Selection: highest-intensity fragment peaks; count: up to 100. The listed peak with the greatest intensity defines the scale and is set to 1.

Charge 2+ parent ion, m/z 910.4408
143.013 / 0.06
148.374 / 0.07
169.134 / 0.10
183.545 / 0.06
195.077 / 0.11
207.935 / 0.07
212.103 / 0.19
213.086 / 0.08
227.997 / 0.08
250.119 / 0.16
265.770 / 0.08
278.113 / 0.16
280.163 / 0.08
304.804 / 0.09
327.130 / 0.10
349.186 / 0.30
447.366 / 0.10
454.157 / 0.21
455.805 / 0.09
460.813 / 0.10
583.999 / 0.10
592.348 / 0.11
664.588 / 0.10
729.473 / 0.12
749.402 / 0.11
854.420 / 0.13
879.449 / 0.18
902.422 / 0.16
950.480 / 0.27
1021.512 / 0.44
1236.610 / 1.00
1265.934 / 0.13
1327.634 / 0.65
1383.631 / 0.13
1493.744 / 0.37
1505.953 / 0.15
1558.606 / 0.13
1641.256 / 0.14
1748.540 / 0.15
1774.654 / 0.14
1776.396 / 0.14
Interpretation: NPDGSLSQAAMMQSALAK 90%
Precursor mass error: +3.6 ppm
Explained intensity: 41%
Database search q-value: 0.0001
Protein match: ATP-dependent RNA helicase DHX8 (Dhx8, A2A4P0)
Residues: 491-508
Species: Mus musculus
Observed mass: 1818.867 Da
Order not shown by the fragments: N1-P2, G4-L6, S7-Q8, M11-K18
Labelled peaks: 195.08 = b2-NH3, 212.10 = b2, 213.09 = internal PD, 327.13 = b3, 454.16 = b5-NH3, 879.45 = y8, 950.48 = y9, 1021.51 = y10, 1236.61 = y12, 1493.74 = y15

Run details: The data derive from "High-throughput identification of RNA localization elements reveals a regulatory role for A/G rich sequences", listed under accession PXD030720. Derived from Mus musculus. Conditions of this sample: material: RNA pull-down eluate from differentiated neuronal cell lysate; extract: desthiobiotinylated RNA affinity purification. enzyme=trypsin. Instrument used: Q Exactive HF. Charge deconvolution was applied to those fragments whose charge was readable.